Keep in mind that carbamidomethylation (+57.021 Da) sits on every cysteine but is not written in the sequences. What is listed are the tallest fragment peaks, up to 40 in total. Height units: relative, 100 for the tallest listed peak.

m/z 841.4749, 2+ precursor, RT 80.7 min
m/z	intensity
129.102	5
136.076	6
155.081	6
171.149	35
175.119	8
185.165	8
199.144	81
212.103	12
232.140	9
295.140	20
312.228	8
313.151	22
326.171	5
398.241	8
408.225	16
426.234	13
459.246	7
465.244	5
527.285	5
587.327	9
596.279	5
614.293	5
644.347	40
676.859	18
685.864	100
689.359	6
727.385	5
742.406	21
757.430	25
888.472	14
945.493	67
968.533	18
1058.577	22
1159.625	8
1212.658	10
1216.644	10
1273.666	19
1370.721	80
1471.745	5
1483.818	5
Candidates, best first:
1. VVLPGGTIGMLGGGQLGR	very high
Theoretical neutral mass: 1680.9345 Da
Share of listed intensity explained: 81%
Bond coverage: 13 of 17
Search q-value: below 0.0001
Protein's organism: Myxococcus xanthus
Neutral mass: 1680.935 Da
Stretches of unproven order: G13-L16
Annotated peaks: 175.119 (y_1 +R) | 232.140 (y_2 +G) | 587.327 (y_6) | 644.347 (y_7 +G) | 757.430 (y_8 +L) | 888.472 (y_9 +M) | 945.493 (y_10 +G) | 1058.577 (y_11 +I) | 1159.625 (y_12 +T) | 1216.644 (y_13 +G) | 1273.666 (y_14 +G) | 1370.721 (y_15 +P) | 685.864 (y_15++) | 742.406 (y_16++ +L) | 199.144 (b_2 +VV) | 312.228 (b_3 +L) | 676.859 (y_15-H2O++) | 171.149 (a_2) | 155.081 (int PG) | 212.103 (int PGG) | 313.151 (int PGGT) | 426.234 (int PGGTI)

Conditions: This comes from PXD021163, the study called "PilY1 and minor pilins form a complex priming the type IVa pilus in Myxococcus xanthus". Organism of origin: Myxococcus xanthus DK 1622. Experimental condition: strain: DK1622 derivative. Protease for the digest: trypsin. The mass spectrometer was Q Exactive.